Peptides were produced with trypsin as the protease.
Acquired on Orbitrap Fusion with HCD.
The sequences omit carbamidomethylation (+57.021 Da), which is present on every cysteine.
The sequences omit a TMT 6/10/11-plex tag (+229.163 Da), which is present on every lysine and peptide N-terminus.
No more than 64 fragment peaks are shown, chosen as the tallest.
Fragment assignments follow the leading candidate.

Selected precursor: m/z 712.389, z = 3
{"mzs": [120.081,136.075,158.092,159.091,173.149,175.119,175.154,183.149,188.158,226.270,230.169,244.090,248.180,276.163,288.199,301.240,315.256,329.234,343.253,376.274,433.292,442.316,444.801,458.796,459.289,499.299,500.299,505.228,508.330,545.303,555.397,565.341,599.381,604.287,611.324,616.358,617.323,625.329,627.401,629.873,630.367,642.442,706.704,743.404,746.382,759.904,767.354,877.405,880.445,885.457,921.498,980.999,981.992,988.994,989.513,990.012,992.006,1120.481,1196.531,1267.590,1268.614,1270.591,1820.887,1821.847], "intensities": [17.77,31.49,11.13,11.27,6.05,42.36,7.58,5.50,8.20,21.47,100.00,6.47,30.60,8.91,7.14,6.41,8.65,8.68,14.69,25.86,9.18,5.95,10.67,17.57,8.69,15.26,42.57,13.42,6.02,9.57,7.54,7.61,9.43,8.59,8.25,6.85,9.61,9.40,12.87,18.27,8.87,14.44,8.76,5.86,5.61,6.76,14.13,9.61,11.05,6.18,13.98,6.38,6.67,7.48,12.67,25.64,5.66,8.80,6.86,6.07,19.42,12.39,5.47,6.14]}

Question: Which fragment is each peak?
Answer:
y1 175.12
y2 276.16
y6 746.38
b1 343.25
b4^2 458.80
b5^2 508.33
b7^2 629.87
y1-17 158.09
b12-18^2 921.50
a1 315.26
prec-17^3 706.70
cleaved tag 230.17

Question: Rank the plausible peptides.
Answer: LKSEVNEMENNLTR [0.99]

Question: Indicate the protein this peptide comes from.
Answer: TGF-beta-activated kinase 1 and MAP3K7-binding protein 2 (TAB2, Q9NYJ8), residues 561 to 574.

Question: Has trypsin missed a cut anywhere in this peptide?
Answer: The count is 1, after K2.

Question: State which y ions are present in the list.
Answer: y1, y2 and y6.

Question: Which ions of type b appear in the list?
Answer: b1, b4, b5 and b7.